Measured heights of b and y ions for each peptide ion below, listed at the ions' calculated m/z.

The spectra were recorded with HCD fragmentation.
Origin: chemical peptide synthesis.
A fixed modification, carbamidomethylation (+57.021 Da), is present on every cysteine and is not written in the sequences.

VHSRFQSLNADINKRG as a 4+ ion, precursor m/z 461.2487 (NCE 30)
232.140: 0.041 [y2]
237.135: 0.451 [b2]
237.643: 0.118 [y4²⁺]
294.185: 0.573 [y5²⁺]
324.167: 0.105 [b3]
351.698: 0.122 [y6²⁺]
360.235: 0.242 [y3]
387.217: 0.097 [y7²⁺]
421.717: 0.199 [b7²⁺]
444.238: 0.157 [y8²⁺]
474.278: 1.000 [y4]
478.259: 0.209 [b8²⁺]
500.780: 0.052 [y9²⁺]
535.281: 0.368 [b9²⁺]
535.953: 0.892 [y14³⁺]
570.799: 0.173 [b10²⁺]
581.640: 0.609 [y15³⁺]
587.362: 0.393 [y5]
608.326: 0.099 [y11²⁺]
627.336: 0.055 [b5]
628.313: 0.417 [b11²⁺]
702.389: 0.330 [y6]
773.426: 0.153 [y7]
887.469: 0.162 [y8]

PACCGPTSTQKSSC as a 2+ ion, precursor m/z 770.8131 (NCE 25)
169.097: 0.265 [b2]
179.048: 0.500 [y1]
266.081: 0.325 [y2]
329.128: 0.688 [b3]
353.113: 0.290 [y3]
481.208: 0.567 [y4]
489.158: 0.365 [b4]
546.180: 0.179 [b5]
594.760: 0.090 [b11²⁺]
609.266: 0.273 [y5]
638.276: 0.590 [b12²⁺]
681.792: 0.804 [b13²⁺]
686.768: 1.000 [y12²⁺]
710.314: 0.397 [y6]
722.287: 0.165 [y13²⁺]
744.280: 0.458 [b7]
797.346: 0.490 [y7]
831.312: 0.190 [b8]
898.393: 0.166 [y8]
932.360: 0.089 [b9]
995.446: 0.549 [y9]
1052.468: 0.833 [y10]
1060.419: 0.392 [b10]
1188.514: 0.318 [b11]
1212.498: 0.607 [y11]
1275.546: 0.120 [b12]
1362.578: 0.139 [b13]
1372.529: 0.324 [y12]
1443.566: 0.155 [y13]

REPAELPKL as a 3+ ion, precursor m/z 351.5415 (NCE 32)
132.102: 0.043 [y1]
179.128: 0.039 [y3²⁺]
227.624: 0.016 [b4²⁺]
260.197: 0.412 [y2]
286.151: 1.000 [b2]
357.250: 0.670 [y3]
383.204: 0.358 [b3]
454.241: 0.557 [b4]
470.334: 0.089 [y4]
583.283: 0.679 [b5]
599.376: 0.035 [y5]

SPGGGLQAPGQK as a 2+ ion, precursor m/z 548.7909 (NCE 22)
147.113: 0.135 [y1]
185.092: 0.285 [b2]
242.114: 0.160 [b3]
275.171: 0.019 [y2]
299.135: 0.133 [b4]
332.193: 0.059 [y3]
356.156: 0.105 [b5]
429.246: 0.754 [y4]
456.749: 0.275 [y10²⁺]
469.241: 0.253 [b6]
500.283: 0.401 [y5]
505.275: 1.000 [y11²⁺]
597.299: 0.235 [b7]
628.341: 0.346 [y6]
668.336: 0.441 [b8]
741.425: 0.096 [y7]
798.447: 0.132 [y8]
855.468: 0.152 [y9]
912.490: 0.423 [y10]
950.469: 0.063 [b11]

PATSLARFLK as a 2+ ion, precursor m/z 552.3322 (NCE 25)
147.113: 0.459 [y1]
169.097: 0.464 [b2]
260.197: 0.123 [y2]
270.145: 0.249 [b3]
357.177: 0.055 [b4]
422.737: 0.196 [b8²⁺]
468.287: 0.366 [y8²⁺]
470.261: 0.139 [b5]
479.279: 0.329 [b9²⁺]
503.806: 0.275 [y9²⁺]
563.366: 0.053 [y4]
634.404: 0.357 [y5]
697.399: 0.054 [b7]
747.488: 0.135 [y6]
834.520: 0.383 [y7]
844.468: 0.148 [b8]
935.567: 1.000 [y8]
957.552: 0.575 [b9]
1006.604: 0.368 [y9]

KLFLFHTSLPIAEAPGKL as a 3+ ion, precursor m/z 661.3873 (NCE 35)
132.102: 0.048 [y1]
207.639: 0.019 [y4²⁺]
242.186: 0.073 [b2]
260.197: 0.182 [y2]
317.218: 0.111 [y3]
389.255: 0.032 [b3]
393.737: 0.098 [b6²⁺]
414.271: 1.000 [y4]
444.261: 0.098 [b7²⁺]
448.266: 0.171 [y9²⁺]
485.308: 0.285 [y5]
487.777: 0.118 [b8²⁺]
502.339: 0.033 [b4]
544.319: 0.100 [b9²⁺]
592.845: 0.129 [b10²⁺]
614.351: 0.090 [y6]
649.407: 0.146 [b5]
667.377: 0.037 [y13²⁺]
684.906: 0.041 [b12²⁺]
685.388: 0.352 [y7]
749.427: 0.016 [b13²⁺]
786.466: 0.078 [b6]
798.472: 0.095 [y8]
861.983: 0.018 [b16²⁺]
870.988: 0.014 [y16²⁺]
887.514: 0.036 [b7]
895.525: 0.307 [y9]
974.546: 0.056 [b8]
1008.609: 0.022 [y10]
1087.630: 0.145 [b9]
1095.641: 0.026 [y11]
1196.688: 0.036 [y12]